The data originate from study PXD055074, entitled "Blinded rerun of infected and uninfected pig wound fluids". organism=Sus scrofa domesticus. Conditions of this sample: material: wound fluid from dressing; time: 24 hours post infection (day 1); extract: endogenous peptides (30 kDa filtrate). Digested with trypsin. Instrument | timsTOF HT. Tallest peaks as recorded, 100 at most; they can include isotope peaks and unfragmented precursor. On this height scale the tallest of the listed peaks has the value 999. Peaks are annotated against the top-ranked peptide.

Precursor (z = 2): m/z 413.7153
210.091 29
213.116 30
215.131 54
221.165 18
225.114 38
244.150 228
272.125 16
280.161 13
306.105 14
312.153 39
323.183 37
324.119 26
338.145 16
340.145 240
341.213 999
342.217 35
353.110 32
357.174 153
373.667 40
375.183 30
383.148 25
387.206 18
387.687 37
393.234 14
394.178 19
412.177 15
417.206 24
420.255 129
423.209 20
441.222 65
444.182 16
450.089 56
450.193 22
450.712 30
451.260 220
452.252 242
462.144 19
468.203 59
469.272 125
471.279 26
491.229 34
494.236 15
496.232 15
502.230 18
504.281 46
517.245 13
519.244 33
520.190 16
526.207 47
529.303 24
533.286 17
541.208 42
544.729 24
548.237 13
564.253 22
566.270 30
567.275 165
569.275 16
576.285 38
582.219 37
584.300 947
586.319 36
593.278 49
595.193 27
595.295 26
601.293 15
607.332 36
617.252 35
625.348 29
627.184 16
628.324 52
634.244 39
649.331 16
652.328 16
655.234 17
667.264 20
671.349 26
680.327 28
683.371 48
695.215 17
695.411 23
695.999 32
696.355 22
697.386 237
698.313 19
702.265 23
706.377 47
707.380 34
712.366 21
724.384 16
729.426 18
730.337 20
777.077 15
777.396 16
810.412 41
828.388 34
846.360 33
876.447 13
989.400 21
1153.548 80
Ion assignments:
| m/z | ion |
|---|---|
| 340.15 | b3-H2O |
| 341.21 | y3 |
| 342.22 | y3 13C |
| 357.17 | int. LDQ |
| 451.26 | y4-H2O |
| 452.25 | y4-NH3 |
| 468.20 | b4-H2O |
| 469.27 | y4 |
| 567.28 | y5-NH3 |
| 584.30 | y5 |
| 652.33 | a6 |
| 680.33 | b6 |
| 697.39 | y6 |
Proposed peptide: ELDQPPK
Probability correct: 0.99
Mods: none
Calculated mass: 825.4232 Da
Mass error: -8.7 ppm
Matched intensity: 56%
Cleavages seen: 5 of 6
Measured neutral mass: 825.416 Da
Cleavage: one end was not made by the enzyme